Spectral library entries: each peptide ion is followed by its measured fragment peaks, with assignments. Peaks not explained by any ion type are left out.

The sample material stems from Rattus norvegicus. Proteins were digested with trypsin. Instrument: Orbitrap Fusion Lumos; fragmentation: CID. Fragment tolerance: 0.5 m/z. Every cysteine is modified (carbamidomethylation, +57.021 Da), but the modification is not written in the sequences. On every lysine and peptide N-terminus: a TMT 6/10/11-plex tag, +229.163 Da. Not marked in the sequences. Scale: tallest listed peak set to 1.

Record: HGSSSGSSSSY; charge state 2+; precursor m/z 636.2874
(269.16, 0.181) "y2"
(356.14, 0.060) "y3"
(367.23, 0.112) "b1"
(406.23, 0.174) "b2-H2O"
(415.22, 0.179) "b7²⁺"
(424.20, 0.060) "b2"
(443.29, 0.058) "y4"
(458.72, 0.319) "b8²⁺"
(493.28, 1.000) "b3-H2O"
(502.23, 0.278) "b9²⁺"
(511.27, 0.096) "b3"
(545.78, 0.428) "b10²⁺"
(587.29, 0.090) "y6"
(598.30, 0.176) "b4"
(627.32, 0.898) "precursor-H2O²⁺"
(667.30, 0.056) "b5-H2O"
(674.19, 0.049) "y7"
(685.35, 0.138) "b5"
(742.35, 0.157) "b6"
(761.29, 0.064) "y8"
(811.37, 0.104) "b7-H2O"
(829.34, 0.347) "b7"
(898.45, 0.148) "b8-H2O"
(905.37, 0.113) "y10"
(916.41, 0.398) "b8"
(985.38, 0.103) "b9-H2O"
(1003.44, 0.199) "b9"
Confidence: secure, 99%

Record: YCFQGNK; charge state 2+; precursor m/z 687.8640
(365.10, 0.148) "a1"
(376.33, 0.193) "y1"
(393.21, 0.250) "b1"
(490.32, 0.148) "y2"
(525.21, 0.132) "a2"
(547.35, 0.560) "y3"
(553.24, 0.292) "b2"
(658.28, 0.094) "y4-NH3"
(672.24, 0.098) "a3"
(675.39, 0.300) "y4"
(676.22, 0.060) "y4 iso1"
(679.17, 1.000) "precursor-H2O²⁺"
(700.29, 0.149) "b3"
(800.35, 0.065) "a4"
(822.46, 0.421) "y5"
(828.39, 0.498) "b4"
(885.41, 0.124) "b5"
(965.48, 0.077) "y6-NH3"
(982.49, 0.882) "y6"
(983.31, 0.045) "y6 iso1"
(999.51, 0.250) "b6"
(1000.51, 0.158) "b6 iso1"
Confidence: secure, 99%

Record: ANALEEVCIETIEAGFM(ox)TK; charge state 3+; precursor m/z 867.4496
(376.31, 0.167) "y1"
(477.30, 0.132) "y2"
(615.46, 0.107) "b9²⁺"
(624.32, 0.121) "y3"
(721.56, 0.273) "b11-H2O²⁺"
(730.60, 0.146) "b11²⁺"
(771.51, 0.183) "y4"
(778.12, 1.000) "b12-H2O²⁺"
(828.48, 0.425) "y5"
(829.47, 0.241) "y5 iso1"
(857.46, 0.086) "b6"
(887.24, 0.131) "b14²⁺"
(899.46, 0.245) "y6"
(915.57, 0.238) "b15²⁺"
(1028.57, 0.299) "y7"
Confidence: secure, 99%